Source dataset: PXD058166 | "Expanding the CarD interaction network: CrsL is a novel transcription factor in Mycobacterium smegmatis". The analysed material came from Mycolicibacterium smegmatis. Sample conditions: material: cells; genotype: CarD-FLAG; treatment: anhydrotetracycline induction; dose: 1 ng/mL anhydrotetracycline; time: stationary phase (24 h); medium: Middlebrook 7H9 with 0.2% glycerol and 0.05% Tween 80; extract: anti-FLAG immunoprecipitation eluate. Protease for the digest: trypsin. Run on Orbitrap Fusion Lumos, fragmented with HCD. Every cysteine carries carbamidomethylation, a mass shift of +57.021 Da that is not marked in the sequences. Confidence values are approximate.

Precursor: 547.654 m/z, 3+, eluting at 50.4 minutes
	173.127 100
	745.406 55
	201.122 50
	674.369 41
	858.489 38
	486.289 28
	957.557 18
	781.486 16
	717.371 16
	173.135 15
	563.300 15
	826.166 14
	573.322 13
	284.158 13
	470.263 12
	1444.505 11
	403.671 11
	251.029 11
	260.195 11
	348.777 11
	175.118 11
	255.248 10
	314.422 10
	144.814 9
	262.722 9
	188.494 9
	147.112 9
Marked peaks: y1 +K (147.112), y2 +L (260.195), y4 +PE (486.289), y5 +S (573.322), y6 +T (674.369), y7 +A (745.406), y8 +L (858.489), y9 +V (957.557), b2 +SL (201.122), b5-H2O (470.263), a2 (173.127), internal-SPV (284.158)
Assignment: SLVTSPVVLATSPELK (prob. 99%)
Mods: none; Formula: C74H129N17O24; Calculated monoisotopic mass: 1639.9396 Da; Explained intensity: 69%; Backbone bonds with an ion: 9 of 15; From protein: von Willebrand factor, type A (MSMEI_3556, I7GBT4); Taxon: Mycolicibacterium smegmatis; Observed mass: 1639.940 Da; Order not shown by the fragments: S1-L2, V3-V7, P13-E14